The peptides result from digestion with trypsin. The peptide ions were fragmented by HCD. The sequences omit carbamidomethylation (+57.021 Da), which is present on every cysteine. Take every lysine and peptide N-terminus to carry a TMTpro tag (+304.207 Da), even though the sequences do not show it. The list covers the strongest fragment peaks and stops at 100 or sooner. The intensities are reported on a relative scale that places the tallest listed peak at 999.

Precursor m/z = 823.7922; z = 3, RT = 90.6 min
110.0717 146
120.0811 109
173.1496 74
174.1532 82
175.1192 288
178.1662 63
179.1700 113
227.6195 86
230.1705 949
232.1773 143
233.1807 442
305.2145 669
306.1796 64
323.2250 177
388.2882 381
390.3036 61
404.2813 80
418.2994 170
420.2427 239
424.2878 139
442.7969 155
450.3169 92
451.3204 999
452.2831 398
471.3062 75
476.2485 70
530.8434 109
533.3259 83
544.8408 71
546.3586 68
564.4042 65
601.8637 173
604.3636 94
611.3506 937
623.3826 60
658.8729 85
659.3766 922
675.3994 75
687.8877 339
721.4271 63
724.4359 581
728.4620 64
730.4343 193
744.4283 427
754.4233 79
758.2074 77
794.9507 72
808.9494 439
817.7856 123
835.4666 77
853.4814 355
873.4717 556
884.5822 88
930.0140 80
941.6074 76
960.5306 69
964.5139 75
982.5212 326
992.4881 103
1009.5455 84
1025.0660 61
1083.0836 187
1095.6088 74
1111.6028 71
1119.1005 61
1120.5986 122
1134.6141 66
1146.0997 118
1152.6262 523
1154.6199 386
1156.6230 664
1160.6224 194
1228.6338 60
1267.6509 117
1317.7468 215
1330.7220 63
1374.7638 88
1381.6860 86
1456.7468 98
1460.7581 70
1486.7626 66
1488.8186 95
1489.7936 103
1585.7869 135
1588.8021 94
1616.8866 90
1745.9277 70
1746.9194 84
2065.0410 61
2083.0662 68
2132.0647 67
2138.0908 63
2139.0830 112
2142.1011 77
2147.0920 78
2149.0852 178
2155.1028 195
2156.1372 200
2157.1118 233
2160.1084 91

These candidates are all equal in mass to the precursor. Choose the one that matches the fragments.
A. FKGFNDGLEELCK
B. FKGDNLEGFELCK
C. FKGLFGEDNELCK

A, peptide FKGFNDGLEELCK. Matched b and y ions by option: 29 for A, 17 for B and 17 for C.

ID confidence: firm, 99%
Assignments: 120.0811 [Imm-F], 305.2145 [cleaved tag], 306.1796 [y2^2], 424.2878 [a1], 442.7969 [b2^2], 451.3204 [y1], 452.2831 [b1], 471.3062 [b3^2], 544.8408 [b4^2], 601.8637 [b5^2], 611.3506 [y2], 659.3766 [b6^2], 687.8877 [b7^2], 724.4359 [y3], 744.4283 [b8^2], 808.9494 [b9^2], 817.7856 [parent-18^3], 835.4666 [y4-18], 853.4814 [y4], 873.4717 [b10^2], 884.5822 [b2], 930.0140 [b11^2], 941.6074 [b3], 964.5139 [y5-18], 982.5212 [y5], 1009.5455 [y12^2], 1095.6088 [y6], 1134.6141 [y7-18], 1152.6262 [y7], 1267.6509 [y8], 1317.7468 [b6], 1374.7638 [b7], 1381.6860 [y9], 1585.7869 [y11], 1616.8866 [b9], 1745.9277 [b10], 1746.9194 [b10 iso1]
Probable second peptide in the scan: DLAALGDKVNSLGETAER, 3+, precursor 823.13. Ions: 175.1192 [y1], 476.2485 [y4], 533.3259 [b2], 604.3636 [b3], 675.3994 [b4], 960.5306 [b7]